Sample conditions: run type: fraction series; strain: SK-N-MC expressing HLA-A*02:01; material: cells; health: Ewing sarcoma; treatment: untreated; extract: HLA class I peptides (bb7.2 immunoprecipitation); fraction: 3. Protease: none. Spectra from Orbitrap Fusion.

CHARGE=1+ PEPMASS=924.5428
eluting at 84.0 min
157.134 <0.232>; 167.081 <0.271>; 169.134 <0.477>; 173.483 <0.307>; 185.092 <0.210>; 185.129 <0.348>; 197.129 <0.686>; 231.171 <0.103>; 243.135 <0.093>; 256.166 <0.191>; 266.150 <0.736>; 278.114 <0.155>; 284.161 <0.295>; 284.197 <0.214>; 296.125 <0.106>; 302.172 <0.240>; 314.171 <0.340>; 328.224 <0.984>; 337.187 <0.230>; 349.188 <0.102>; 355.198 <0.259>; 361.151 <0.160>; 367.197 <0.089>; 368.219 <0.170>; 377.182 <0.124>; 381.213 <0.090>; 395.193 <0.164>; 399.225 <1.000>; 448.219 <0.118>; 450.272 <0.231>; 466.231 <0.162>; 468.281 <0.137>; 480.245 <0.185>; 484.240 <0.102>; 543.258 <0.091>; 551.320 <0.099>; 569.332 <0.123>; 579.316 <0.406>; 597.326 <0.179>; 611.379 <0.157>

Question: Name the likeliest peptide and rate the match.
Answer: ALEPSVPVL 99%

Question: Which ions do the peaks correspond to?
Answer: 328.224 -> y_3, 266.150 -> int. PSV-H2O, 579.316 -> b_6-H2O, 185.129 -> b_2, 314.171 -> b_3, 284.161 -> int. PSV, 157.134 -> a_2, 480.245 -> b_5-H2O, 597.326 -> b_6, 611.379 -> y_6, 569.332 -> a_6, 231.171 -> y_2, 381.213 -> int. PSVP

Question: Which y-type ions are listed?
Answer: y2, y3 and y6.

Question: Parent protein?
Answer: Protein SON (SON, P18583), residues 1412 to 1420.

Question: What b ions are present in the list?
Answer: b2, b3 and b6.

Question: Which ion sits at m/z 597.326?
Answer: The peak at m/z 597.326 belongs to b_6, i.e. the first 6 residues (ALEPSV), charge 1+.